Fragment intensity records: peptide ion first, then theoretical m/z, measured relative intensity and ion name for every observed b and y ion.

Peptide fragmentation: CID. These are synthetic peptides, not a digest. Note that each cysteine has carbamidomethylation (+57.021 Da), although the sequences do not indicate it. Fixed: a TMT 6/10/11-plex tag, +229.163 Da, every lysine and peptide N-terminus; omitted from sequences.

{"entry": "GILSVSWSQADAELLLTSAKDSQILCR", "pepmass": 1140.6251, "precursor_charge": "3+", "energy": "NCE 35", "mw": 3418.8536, "ms2": [[400.276,30,"b2"],[513.360,10,"b3"],[561.318,10,"y4"],[600.392,20,"b4"],[660.369,10,"y9++"],[699.460,30,"b5"],[754.409,20,"y11++"],[776.408,60,"y6"],[786.492,20,"b6"],[810.951,20,"y12++"],[867.493,20,"y13++"],[891.435,20,"y7"],[924.035,30,"y14++"],[972.572,30,"b7"],[988.556,30,"y15++"],[1024.075,70,"y16++"],[1059.604,50,"b8"],[1081.588,30,"y17++"],[1117.107,90,"y18++"],[1181.136,30,"y19++"],[1187.662,20,"b9"],[1224.652,30,"y20++"],[1248.693,20,"y8"],[1258.699,20,"b10"],[1265.220,20,"b20++"],[1317.692,30,"y21++"],[1319.730,20,"y9"],[1322.734,100,"b21++"],[1361.208,40,"y22++"],[1366.250,10,"b22++"],[1373.726,50,"b11"],[1406.762,40,"y10"],[1410.742,20,"y23++"],[1430.279,30,"b23++"],[1444.763,10,"b12"],[1454.258,20,"y24++"],[1486.821,20,"b24++"],[1507.810,30,"y11"],[1510.800,50,"y25++"],[1543.363,20,"b25++"],[1567.342,10,"y26++"],[1573.806,30,"b13"],[1620.894,10,"y12"],[1623.378,40,"b26++"],[1686.890,10,"b14"]]}

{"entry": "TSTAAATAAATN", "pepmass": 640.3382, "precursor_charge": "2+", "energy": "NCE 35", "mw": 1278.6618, "ms2": [[234.108,36,"y2"],[305.146,21,"y3"],[376.183,14,"y4"],[447.220,14,"y5"],[548.267,21,"y6"],[590.335,21,"b4"],[619.305,29,"y7"],[661.372,14,"b5"],[690.342,7,"y8"],[732.409,36,"b6"],[833.457,36,"b7"],[904.494,64,"b8"],[975.531,86,"b9"],[1046.568,100,"b10"]]}

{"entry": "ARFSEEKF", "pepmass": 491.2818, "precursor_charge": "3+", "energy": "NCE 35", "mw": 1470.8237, "ms2": [[166.086,21,"y1"],[229.158,30,"b2++"],[301.207,12,"b1"],[302.692,14,"b3++"],[326.697,9,"y3++"],[346.208,19,"b4++"],[391.218,5,"y4++"],[410.729,81,"b5++"],[434.734,9,"y5++"],[457.308,7,"b2"],[475.251,100,"b6++"],[508.269,2,"y6++"],[523.344,93,"y2"],[586.319,12,"y7++"],[604.377,5,"b3"],[652.387,65,"y3"],[653.880,47,"b7++"],[781.429,16,"y4"],[820.451,7,"b5"],[868.461,9,"y5"],[949.494,7,"b6"],[1015.530,9,"y6"]]}

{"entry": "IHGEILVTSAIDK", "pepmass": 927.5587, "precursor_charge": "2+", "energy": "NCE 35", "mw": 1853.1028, "ms2": [[343.254,20,"b1"],[376.276,100,"y1"],[446.776,1,"b6++"],[480.313,26,"b2"],[481.790,3,"y7++"],[491.303,36,"y2"],[537.335,9,"b3"],[538.332,4,"y8++"],[546.834,2,"b8++"],[590.350,2,"b9++"],[594.874,3,"y9++"],[604.387,32,"y3"],[625.869,2,"b10++"],[659.395,3,"y10++"],[666.377,40,"b4"],[675.424,41,"y4"],[682.411,2,"b11++"],[756.435,27,"y12++"],[762.456,32,"y5"],[779.461,48,"b5"],[863.504,83,"y6"],[892.545,56,"b6"],[962.572,38,"y7"],[991.614,56,"b7"],[1075.656,54,"y8"],[1092.661,9,"b8"],[1188.740,26,"y9"],[1250.731,6,"b10"],[1317.783,5,"y10"],[1363.815,10,"b11"],[1374.804,32,"y11"],[1478.842,47,"b12"],[1511.863,26,"y12"]]}

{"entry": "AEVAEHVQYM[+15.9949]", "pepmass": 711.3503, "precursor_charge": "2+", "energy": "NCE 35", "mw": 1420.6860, "ms2": [[301.207,2,"b1"],[329.117,13,"y2"],[430.250,2,"b2"],[433.732,27,"b6++"],[457.175,8,"y3"],[483.266,21,"b7++"],[529.318,3,"b3"],[547.296,100,"b8++"],[556.244,5,"y4"],[600.355,5,"b4"],[628.827,81,"b9++"],[693.302,10,"y5"],[729.398,16,"b5"],[822.345,2,"y6"],[866.457,29,"b6"],[893.382,2,"y7"],[965.525,49,"b7"],[992.451,2,"y8"],[1093.584,18,"b8"],[1121.493,2,"y9"],[1256.647,1,"b9"]]}

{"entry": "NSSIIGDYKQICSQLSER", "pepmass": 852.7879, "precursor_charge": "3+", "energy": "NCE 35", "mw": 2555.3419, "ms2": [[344.213,3,"b1"],[391.194,1,"y3"],[431.245,3,"b2"],[504.278,2,"y4"],[518.277,5,"b3"],[560.774,1,"y9++"],[631.361,7,"b4"],[632.336,3,"y5"],[719.368,13,"y6"],[739.403,9,"y10++"],[744.445,8,"b5"],[782.940,13,"b10++"],[801.467,4,"b6"],[820.935,100,"y11++"],[839.482,6,"b11++"],[878.448,2,"y12++"],[879.399,5,"y7"],[906.959,8,"y13++"],[916.494,30,"b7"],[919.498,4,"b12++"],[963.014,3,"b13++"],[963.501,8,"y14++"],[992.483,6,"y8"],[1020.043,5,"y15++"],[1027.043,8,"b14++"],[1063.559,6,"y16++"],[1079.557,1,"b8"],[1083.585,5,"b15++"],[1107.075,10,"y17++"],[1120.542,5,"y9"],[1127.101,2,"b16++"],[1191.622,18,"b17++"]]}

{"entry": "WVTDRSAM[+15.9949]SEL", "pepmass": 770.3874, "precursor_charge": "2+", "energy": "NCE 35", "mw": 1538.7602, "ms2": [[348.177,1,"y3"],[416.250,24,"b1"],[444.250,10,"b5++"],[487.766,9,"b6++"],[495.212,1,"y4"],[515.318,21,"b2"],[523.285,9,"b7++"],[562.766,1,"y10++"],[566.249,1,"y5"],[596.803,16,"b8++"],[616.366,8,"b3"],[640.319,16,"b9++"],[653.281,1,"y6"],[704.840,62,"b10++"],[731.393,100,"b4"],[809.382,54,"y7"],[887.494,6,"b5"],[924.409,3,"y8"],[974.526,2,"b6"],[1025.457,17,"y9"],[1045.563,5,"b7"],[1124.525,22,"y10"],[1192.598,3,"b8"]]}

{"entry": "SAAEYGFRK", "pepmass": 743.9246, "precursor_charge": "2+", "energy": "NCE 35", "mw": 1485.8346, "ms2": [[317.202,7,"b1"],[376.276,28,"y1"],[388.239,9,"b2"],[450.269,13,"y5++"],[459.276,10,"b3"],[514.790,2,"y6++"],[532.377,4,"y2"],[550.309,2,"y7++"],[556.290,11,"b8++"],[585.827,2,"y8++"],[588.319,28,"b4"],[679.445,6,"y3"],[736.467,100,"y4"],[751.382,3,"b5"],[808.404,4,"b6"],[899.530,27,"y5"],[955.472,5,"b7"],[1028.573,8,"y6"],[1099.610,8,"y7"],[1111.573,19,"b8"],[1170.647,7,"y8"]]}

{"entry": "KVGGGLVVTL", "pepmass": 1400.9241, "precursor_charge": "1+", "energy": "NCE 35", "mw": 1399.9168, "ms2": [[587.428,28,"b1"],[658.413,5,"y7"],[686.497,18,"b2"],[743.518,8,"b3"],[800.539,8,"b4"],[857.561,17,"b5"],[970.645,53,"b6"],[1069.713,94,"b7"],[1168.782,100,"b8"],[1269.829,44,"b9"]]}

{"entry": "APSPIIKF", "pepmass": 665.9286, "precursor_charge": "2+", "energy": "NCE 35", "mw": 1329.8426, "ms2": [[301.207,33,"b1"],[398.260,2,"b2"],[423.786,4,"y5++"],[467.302,2,"y6++"],[485.292,8,"b3"],[515.829,3,"y7++"],[523.344,17,"y2"],[582.345,4,"b4"],[583.389,32,"b7++"],[636.428,13,"y3"],[695.429,6,"b5"],[749.512,2,"y4"],[808.513,8,"b6"],[846.565,20,"y5"],[933.597,5,"y6"],[1030.650,100,"y7"]]}

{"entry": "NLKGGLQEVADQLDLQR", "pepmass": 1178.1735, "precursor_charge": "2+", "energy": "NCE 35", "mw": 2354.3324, "ms2": [[344.213,2,"b1"],[416.262,38,"y3"],[457.297,5,"b2"],[531.289,7,"y4"],[644.373,4,"y5"],[649.895,4,"b8++"],[699.429,4,"b9++"],[714.378,1,"y12++"],[734.948,2,"b10++"],[772.431,98,"y6"],[792.461,10,"b11++"],[814.555,27,"b3"],[856.491,9,"b12++"],[871.577,10,"b4"],[887.458,9,"y7"],[913.033,2,"b13++"],[928.598,5,"b5"],[950.029,7,"y15++"],[958.495,12,"y8"],[970.546,21,"b14++"],[1006.570,14,"y16++"],[1027.088,7,"b15++"],[1041.682,9,"b6"],[1057.564,16,"y9"],[1091.118,15,"b16++"],[1186.606,3,"y10"],[1298.783,25,"b8"],[1314.665,5,"y11"],[1397.852,13,"b9"],[1427.749,4,"y12"],[1468.889,11,"b10"],[1484.770,7,"y13"],[1541.792,25,"y14"],[1583.916,100,"b11"],[1711.974,6,"b12"],[1825.058,5,"b13"],[1899.050,4,"y15"],[1940.085,29,"b14"]]}

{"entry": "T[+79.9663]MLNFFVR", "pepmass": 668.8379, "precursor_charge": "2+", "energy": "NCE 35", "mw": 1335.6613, "ms2": [[274.187,7,"y2"],[341.687,2,"y5++"],[398.229,7,"y6++"],[411.184,33,"b1"],[421.256,20,"y3"],[463.749,5,"y7++"],[542.225,16,"b2"],[568.324,43,"y4"],[655.309,26,"b3"],[682.367,35,"y5"],[769.352,28,"b4"],[795.451,31,"y6"],[916.420,45,"b5"],[926.492,100,"y7"],[1063.489,46,"b6"],[1162.557,18,"b7"]]}